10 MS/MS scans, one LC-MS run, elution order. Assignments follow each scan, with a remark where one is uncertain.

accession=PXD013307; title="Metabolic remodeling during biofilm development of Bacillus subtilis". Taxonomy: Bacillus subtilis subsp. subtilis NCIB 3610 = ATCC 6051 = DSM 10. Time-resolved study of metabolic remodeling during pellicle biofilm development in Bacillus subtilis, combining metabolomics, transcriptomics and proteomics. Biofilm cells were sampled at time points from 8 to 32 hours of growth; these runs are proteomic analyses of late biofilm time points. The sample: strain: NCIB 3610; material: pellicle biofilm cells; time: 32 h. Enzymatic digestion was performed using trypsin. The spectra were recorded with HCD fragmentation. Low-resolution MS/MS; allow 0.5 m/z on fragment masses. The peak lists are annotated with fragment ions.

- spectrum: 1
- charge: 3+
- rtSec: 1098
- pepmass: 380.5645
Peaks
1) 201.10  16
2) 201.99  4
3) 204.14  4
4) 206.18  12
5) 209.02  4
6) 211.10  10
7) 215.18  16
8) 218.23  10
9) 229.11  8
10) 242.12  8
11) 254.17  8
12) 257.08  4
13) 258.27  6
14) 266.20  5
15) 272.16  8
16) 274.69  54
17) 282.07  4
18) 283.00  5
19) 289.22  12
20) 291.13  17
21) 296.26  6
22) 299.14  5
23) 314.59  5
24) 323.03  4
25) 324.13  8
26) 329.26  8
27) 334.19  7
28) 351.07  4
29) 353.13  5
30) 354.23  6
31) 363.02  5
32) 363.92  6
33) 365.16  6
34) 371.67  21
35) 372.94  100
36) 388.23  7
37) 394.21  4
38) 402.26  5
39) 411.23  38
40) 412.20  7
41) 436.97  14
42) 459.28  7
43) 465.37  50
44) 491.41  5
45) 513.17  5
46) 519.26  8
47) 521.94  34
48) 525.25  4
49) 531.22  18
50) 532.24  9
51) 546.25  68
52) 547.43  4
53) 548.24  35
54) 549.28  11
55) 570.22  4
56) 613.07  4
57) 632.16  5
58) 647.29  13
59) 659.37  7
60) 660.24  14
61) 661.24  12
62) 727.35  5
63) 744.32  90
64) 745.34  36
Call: no reliable match

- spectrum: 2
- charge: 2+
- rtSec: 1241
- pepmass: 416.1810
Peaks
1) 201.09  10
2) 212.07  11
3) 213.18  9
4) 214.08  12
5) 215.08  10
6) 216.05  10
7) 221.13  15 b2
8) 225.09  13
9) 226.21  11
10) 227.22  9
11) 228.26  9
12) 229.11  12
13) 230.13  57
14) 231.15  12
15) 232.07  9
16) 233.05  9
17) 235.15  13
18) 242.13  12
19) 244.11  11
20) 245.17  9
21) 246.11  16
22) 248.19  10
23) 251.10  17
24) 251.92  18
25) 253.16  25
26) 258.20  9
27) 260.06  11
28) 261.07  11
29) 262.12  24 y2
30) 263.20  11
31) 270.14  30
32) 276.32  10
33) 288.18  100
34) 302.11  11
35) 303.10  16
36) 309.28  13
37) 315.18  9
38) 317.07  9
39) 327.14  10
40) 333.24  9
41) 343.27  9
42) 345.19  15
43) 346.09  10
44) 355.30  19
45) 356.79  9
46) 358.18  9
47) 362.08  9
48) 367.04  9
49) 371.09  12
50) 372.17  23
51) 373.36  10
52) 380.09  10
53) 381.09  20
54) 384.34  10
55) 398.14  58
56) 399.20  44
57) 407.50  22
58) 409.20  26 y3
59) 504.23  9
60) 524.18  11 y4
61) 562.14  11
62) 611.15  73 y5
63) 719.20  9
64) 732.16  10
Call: GYSDFDK
Confidence: 0.70

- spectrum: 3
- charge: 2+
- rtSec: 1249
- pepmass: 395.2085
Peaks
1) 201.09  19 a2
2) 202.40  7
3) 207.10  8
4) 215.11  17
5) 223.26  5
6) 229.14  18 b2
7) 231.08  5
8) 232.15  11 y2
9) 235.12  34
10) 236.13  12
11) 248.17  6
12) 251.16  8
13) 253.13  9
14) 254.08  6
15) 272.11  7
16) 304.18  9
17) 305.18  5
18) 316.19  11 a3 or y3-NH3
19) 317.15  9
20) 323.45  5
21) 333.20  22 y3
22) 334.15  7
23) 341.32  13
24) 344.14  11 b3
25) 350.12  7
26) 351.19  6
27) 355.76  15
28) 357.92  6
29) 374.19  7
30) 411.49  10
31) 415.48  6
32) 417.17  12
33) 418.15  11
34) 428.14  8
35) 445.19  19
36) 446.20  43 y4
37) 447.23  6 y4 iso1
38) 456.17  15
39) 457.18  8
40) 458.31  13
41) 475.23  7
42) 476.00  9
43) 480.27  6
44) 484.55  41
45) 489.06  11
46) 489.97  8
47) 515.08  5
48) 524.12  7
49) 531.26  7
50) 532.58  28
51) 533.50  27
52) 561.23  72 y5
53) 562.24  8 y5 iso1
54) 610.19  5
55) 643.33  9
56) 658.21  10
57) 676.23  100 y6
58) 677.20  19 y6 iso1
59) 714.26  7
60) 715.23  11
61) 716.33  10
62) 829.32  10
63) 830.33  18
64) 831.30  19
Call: IDDLTGR
Confidence: 0.85
Precursor error: -0.5 ppm
Order not shown by the fragments: G6-R7

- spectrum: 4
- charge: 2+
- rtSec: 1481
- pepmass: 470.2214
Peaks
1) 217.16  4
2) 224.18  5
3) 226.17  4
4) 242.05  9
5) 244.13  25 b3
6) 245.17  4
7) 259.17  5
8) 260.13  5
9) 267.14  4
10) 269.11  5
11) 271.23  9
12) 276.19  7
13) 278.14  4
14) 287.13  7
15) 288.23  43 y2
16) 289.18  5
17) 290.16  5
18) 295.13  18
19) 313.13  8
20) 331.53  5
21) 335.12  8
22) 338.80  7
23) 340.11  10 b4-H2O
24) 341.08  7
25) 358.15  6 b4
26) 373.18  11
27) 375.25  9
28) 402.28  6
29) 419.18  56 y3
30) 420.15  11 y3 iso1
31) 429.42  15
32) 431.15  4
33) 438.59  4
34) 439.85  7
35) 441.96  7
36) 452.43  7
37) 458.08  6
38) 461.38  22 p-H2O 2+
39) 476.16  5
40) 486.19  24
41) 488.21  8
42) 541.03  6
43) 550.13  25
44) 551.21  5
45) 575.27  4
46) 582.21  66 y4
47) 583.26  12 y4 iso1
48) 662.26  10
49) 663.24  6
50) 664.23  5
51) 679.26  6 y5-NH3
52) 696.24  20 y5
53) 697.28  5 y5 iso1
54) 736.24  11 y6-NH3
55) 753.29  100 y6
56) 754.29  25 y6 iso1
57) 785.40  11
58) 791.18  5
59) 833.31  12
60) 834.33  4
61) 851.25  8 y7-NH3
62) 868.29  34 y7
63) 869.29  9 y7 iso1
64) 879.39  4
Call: ADGNYMIR
Confidence: 0.98
Precursor error: +0.3 ppm
Order not shown by the fragments: I7-R8

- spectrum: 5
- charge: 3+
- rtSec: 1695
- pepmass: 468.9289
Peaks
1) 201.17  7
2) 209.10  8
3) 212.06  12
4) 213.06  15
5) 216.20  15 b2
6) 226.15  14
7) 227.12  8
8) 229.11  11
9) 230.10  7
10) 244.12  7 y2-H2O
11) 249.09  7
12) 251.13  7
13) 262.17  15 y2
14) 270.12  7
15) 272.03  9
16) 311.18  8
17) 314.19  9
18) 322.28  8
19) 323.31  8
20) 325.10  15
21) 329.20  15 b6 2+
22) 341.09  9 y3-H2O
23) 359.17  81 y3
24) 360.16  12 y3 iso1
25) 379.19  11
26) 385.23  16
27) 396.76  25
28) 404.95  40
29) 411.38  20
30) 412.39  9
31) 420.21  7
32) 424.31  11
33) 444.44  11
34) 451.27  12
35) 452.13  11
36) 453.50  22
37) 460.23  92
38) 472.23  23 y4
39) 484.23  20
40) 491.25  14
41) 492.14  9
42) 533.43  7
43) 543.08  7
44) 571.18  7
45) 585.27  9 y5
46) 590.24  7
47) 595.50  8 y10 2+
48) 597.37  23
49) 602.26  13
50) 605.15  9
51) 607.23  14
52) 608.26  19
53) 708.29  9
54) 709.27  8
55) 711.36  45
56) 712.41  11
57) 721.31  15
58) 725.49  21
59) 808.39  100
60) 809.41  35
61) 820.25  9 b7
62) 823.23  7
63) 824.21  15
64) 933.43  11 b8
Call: SKKPTDYLIPDK
Confidence: 0.85
Precursor error: -0.8 ppm
Order not shown by the fragments: S1-K2, K3-D6, D11-K12

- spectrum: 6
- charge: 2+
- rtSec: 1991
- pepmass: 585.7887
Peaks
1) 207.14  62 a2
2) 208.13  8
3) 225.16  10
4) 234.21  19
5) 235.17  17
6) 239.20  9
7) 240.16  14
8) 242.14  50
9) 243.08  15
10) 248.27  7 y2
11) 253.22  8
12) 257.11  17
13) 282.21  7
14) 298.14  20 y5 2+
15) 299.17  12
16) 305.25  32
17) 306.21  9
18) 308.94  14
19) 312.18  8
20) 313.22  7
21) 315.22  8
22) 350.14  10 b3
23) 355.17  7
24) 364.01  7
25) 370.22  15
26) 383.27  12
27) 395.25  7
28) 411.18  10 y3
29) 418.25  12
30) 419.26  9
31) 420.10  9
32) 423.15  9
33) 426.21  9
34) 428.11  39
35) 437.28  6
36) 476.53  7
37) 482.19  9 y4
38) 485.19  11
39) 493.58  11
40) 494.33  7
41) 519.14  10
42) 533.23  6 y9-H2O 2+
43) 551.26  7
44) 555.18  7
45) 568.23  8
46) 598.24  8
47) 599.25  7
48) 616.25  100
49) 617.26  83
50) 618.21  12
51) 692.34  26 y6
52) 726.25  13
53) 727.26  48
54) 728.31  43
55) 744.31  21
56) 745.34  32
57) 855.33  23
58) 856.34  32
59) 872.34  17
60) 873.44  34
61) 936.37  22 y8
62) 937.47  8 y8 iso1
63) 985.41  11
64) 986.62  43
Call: SFDEPIAYTK
Confidence: 0.85
Precursor error: +2.0 ppm
Order not shown by the fragments: S1-F2, T9-K10

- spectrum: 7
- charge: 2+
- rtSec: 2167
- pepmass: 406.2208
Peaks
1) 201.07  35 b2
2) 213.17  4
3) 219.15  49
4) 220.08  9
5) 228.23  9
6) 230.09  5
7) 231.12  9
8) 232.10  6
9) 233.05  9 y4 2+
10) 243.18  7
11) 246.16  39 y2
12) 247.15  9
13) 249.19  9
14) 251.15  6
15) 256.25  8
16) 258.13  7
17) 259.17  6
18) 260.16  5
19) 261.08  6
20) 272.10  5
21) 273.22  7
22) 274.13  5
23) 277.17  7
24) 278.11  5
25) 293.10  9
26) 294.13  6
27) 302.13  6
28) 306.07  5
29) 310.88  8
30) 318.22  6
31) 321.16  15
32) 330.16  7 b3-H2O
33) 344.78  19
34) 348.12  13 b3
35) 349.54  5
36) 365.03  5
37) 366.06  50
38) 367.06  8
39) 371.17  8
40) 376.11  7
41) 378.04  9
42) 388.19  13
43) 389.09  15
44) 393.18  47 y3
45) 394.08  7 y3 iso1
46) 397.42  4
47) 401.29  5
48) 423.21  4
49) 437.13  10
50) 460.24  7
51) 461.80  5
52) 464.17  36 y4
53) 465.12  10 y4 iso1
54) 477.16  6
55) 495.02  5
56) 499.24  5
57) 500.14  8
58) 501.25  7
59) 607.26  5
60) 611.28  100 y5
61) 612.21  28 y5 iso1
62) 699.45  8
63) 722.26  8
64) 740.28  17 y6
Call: AEFAFVK
Confidence: 0.80

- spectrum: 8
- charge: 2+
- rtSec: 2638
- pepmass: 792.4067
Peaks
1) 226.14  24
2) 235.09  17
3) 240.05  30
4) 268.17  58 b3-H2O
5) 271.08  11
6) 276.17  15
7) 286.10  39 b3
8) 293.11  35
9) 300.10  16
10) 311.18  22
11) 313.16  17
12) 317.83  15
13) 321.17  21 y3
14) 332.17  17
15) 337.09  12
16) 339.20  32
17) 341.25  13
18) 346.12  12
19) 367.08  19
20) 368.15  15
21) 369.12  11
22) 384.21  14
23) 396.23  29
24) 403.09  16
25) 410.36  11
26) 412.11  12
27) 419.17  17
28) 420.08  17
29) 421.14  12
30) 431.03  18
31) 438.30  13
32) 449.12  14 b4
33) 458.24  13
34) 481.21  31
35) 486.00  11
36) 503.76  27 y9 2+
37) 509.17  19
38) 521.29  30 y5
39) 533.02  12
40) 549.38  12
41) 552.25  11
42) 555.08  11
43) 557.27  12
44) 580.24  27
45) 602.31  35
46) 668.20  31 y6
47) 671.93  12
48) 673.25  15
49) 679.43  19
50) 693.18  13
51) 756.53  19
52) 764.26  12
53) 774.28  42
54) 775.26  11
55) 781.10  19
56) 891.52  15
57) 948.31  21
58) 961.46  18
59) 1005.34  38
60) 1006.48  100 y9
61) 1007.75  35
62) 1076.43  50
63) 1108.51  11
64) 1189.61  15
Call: EGVYEPQLFTVSSK
Confidence: 0.65

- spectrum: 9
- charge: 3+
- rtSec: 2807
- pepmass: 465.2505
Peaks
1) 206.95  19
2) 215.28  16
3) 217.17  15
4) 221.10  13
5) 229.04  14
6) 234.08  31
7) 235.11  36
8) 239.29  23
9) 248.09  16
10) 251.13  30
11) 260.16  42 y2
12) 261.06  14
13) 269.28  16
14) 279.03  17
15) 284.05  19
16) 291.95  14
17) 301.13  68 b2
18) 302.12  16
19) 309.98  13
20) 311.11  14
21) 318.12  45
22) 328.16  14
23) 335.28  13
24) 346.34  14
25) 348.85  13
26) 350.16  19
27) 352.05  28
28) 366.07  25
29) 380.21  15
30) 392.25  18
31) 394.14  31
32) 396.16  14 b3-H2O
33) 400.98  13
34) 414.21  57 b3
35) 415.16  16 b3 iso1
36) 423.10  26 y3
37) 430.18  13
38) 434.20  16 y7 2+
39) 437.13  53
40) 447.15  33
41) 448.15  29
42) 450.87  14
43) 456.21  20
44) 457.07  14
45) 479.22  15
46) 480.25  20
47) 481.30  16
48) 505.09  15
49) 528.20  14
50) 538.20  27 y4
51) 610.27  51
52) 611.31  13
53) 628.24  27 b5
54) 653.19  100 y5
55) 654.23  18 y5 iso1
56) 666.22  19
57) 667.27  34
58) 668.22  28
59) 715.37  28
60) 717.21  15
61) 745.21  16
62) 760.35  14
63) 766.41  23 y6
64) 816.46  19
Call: YHLLTIDDYLK
Confidence: 0.98
Precursor error: +0.5 ppm
Order not shown by the fragments: Y1-H2, L10-K11

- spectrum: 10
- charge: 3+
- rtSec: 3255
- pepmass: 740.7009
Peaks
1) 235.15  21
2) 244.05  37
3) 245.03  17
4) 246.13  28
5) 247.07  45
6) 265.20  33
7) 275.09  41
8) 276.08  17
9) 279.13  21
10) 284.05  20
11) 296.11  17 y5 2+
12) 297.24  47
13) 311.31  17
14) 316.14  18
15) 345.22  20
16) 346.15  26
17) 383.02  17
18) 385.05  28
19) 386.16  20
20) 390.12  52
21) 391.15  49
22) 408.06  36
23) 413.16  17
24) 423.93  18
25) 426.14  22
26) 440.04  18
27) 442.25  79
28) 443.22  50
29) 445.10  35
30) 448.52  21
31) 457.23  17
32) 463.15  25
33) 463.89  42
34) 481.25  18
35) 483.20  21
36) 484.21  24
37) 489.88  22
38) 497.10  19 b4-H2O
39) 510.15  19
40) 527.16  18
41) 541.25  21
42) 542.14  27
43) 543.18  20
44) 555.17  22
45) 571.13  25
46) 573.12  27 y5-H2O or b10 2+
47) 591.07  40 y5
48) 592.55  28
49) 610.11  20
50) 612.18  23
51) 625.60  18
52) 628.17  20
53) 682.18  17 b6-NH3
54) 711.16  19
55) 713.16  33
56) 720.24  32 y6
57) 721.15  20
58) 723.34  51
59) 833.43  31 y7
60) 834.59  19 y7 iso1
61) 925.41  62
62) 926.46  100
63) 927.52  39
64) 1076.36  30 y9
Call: QKEEALQSVMNELETVTDR
Confidence: 0.70